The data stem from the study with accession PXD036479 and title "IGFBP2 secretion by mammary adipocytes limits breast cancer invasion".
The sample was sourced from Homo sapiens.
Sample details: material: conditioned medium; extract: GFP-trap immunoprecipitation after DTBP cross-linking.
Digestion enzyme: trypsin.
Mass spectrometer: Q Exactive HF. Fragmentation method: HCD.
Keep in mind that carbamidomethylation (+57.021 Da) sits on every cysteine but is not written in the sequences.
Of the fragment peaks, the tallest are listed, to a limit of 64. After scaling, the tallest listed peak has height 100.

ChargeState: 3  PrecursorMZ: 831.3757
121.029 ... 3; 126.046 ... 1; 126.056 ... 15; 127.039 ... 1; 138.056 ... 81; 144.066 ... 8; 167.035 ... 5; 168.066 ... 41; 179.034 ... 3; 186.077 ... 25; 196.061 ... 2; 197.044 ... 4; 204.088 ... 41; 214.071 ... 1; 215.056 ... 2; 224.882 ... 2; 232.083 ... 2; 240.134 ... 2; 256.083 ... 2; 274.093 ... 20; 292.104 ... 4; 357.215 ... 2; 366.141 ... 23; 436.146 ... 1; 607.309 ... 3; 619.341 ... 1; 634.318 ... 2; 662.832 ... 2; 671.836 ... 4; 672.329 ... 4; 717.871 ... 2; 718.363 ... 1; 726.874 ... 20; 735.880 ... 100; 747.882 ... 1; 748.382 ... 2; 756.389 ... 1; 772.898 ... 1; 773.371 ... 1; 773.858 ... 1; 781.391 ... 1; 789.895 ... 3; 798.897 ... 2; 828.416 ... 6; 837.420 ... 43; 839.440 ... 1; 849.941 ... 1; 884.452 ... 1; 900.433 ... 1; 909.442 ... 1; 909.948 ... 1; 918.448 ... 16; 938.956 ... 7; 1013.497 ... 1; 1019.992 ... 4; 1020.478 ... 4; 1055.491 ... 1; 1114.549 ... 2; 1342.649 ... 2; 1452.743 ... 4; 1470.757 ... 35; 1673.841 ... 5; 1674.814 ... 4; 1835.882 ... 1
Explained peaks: 619.341 -> y5 | 756.389 -> y6 | 884.452 -> y7 | 1013.497 -> y8 | 1114.549 -> y9 | 607.309 -> y10^2 | 357.215 -> b3 | 634.318 -> b10^2 | 662.832 -> b11^2 | 240.134 -> b2-H2O | 138.056 -> oxonium HexNAc fragment | 144.066 -> oxonium HexNAc fragment | 168.066 -> oxonium HexNAc-2H2O | 186.077 -> oxonium HexNAc-H2O | 204.088 -> oxonium HexNAc | 274.093 -> oxonium NeuAc-H2O | 292.104 -> oxonium NeuAc | 366.141 -> oxonium HexHexNAc | 735.880 -> Y0^2 | 837.420 -> Y1^2 | 1470.757 -> Y0 | 1673.841 -> Y1
Assignment: EKVT[Glycan:O-HexNAc2Hex2NeuAc1]EQHRQMGK (strong)
Formula: C99H166N24O48S
Mass error: +1.8 ppm
Share of listed intensity explained: 75%
Protein: Insulin-like growth factor-binding protein 2 (IGFBP2, P18065)
Protein positions: 193-204